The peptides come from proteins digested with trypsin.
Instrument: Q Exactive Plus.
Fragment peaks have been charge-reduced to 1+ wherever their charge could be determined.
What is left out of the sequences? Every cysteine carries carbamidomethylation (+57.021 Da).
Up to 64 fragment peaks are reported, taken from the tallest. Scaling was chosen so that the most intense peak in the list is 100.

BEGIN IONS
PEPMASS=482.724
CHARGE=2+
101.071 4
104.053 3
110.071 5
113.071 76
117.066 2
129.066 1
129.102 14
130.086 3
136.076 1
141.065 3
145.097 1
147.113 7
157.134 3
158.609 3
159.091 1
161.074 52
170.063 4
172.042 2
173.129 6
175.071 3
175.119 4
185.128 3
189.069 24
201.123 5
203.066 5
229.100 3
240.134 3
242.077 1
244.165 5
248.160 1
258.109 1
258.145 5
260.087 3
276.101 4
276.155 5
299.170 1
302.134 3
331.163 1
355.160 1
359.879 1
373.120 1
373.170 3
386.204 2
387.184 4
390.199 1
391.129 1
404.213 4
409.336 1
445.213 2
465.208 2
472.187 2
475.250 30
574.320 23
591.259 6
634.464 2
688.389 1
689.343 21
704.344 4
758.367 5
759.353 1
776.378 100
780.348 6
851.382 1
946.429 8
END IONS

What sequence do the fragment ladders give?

Precursor m/z = 482.724, charge = 2+, neutral mass = 963.433 Da.

y series, read from the C-terminus, beginning at water plus a proton (19.018):
y1 147.113: +128.095 = K
y2 276.155: +129.042 = E
y3 404.213: +128.058 = Q
y4 475.250: +71.037 = A
y5 574.320: +99.070 = V
y6 689.343: +115.023 = D
y7 776.378: +87.035 = S
From the final y ion to the full peptide (MH+): 188.06 = possibly G + M, or S + T (order not shown)

b ladder from the N-terminus, baseline proton = 1.007:
b2 189.069: +188.062 = possibly G + M, or S + T (order not shown)
b3 276.101: +87.032 = S
b4 391.129: +115.028 = D

These steps get as far as (188.062 Da)SDVAQEK, leaving the gaps open.

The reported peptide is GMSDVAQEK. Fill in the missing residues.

188.062 Da is GM, whose residues add up to 188.062.
Calculated mass 963.433 Da; observed 963.433 Da.

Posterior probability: 99%
Fragment ions: Q immonium at 101.071, M immonium at 104.053, y1-H2O at 129.102, y1-NH3 at 130.086, y1 at 147.113, a2 at 161.074, int. SD-CO at 175.071, b2 at 189.069, int. SD at 203.066, int. QE at 258.109, y2-H2O at 258.145, b3 at 276.101, y2 at 276.155, int. VAQ at 299.170, int. SDV at 302.134, b4-H2O at 373.120, int. SDVA at 373.170, y3-H2O at 386.204, y3-NH3 at 387.184, b4 at 391.129, y3 at 404.213, b5-H2O at 472.187, y4 at 475.250, y5 at 574.320, y6 at 689.343, y7-H2O at 758.367, y7-NH3 at 759.353, y7 at 776.378